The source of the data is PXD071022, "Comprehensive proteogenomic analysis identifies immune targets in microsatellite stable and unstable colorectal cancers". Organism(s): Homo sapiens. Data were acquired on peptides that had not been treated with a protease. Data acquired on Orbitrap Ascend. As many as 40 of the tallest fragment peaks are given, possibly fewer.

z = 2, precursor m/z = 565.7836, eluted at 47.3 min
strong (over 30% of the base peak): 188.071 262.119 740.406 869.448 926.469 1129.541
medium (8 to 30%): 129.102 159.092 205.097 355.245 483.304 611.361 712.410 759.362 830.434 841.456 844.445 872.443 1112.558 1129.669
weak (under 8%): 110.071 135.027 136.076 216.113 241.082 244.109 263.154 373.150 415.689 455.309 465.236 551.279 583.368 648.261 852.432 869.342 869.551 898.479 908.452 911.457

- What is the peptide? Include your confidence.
  RVVQQEEGW, probability 99%

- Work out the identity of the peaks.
  159.092: immonium W | 205.097: y1 | 244.109: y2-H2O | 262.119: y2 | 355.245: b3 | 373.150: y3-H2O | 455.309: a4 | 483.304: b4 | 583.368: a5 | 611.361: b5 | 648.261: y5 | 712.410: a6 | 740.406: b6 | 841.456: a7 | 869.448: b7 | 898.479: a8 | 908.452: b8-H2O | 926.469: b8

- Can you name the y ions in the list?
  y1, y2 and y5.

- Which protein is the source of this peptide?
  Ras GTPase-activating protein 4 (RASA4, O43374), residues 223 to 231 (shared; other genes: 1).

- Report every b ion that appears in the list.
  b3, b4, b5, b6, b7 and b8.